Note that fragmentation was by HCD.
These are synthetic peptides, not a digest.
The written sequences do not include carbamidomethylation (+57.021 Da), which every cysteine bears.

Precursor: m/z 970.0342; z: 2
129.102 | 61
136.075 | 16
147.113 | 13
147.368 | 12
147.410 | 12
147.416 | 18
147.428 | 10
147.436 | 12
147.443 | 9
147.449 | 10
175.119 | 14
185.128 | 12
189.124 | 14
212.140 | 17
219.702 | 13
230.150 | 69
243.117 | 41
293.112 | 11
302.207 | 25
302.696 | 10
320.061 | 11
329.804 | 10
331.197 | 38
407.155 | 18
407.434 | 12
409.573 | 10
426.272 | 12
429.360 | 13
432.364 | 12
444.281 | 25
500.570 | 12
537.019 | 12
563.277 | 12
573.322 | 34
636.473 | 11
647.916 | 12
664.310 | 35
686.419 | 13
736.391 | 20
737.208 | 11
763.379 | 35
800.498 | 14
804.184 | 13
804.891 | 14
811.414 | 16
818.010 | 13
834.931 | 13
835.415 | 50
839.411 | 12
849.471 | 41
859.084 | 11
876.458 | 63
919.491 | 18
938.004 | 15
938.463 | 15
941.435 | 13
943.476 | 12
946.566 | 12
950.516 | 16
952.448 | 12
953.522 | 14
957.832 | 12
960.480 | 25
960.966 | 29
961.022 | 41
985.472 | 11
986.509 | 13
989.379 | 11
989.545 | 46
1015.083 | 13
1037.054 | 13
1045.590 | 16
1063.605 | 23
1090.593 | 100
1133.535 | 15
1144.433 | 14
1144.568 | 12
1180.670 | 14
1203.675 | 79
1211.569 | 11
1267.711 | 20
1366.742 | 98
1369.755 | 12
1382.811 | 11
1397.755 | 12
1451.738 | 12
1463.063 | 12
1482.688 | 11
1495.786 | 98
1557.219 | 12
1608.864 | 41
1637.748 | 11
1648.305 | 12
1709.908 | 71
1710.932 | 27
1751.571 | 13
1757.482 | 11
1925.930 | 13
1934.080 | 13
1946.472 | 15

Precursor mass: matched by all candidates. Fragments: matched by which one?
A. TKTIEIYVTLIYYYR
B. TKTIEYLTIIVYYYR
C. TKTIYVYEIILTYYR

Final answer: B, TKTIEYLTIIVYYYR. Matched b and y ions: 14 for A, 19 for B and 8 for C.

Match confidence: near certain
Annotated peaks:
y8 1090.593
y10 1366.742
y11 1495.786
y9 1203.675
y13 1709.908
b2 230.150
y6 876.458
y7 989.545
b7 849.471
prec-H2O^2 961.022
y12 1608.864
b3 331.197
y5 763.379
y4 664.310
b5 573.322
b4 444.281
b9 1063.605
b6 736.391
b2-H2O 212.140
imm(Y) 136.075
b8 950.516
b9-H2O 1045.590
y1 175.119
b4-H2O 426.272
int EY 293.112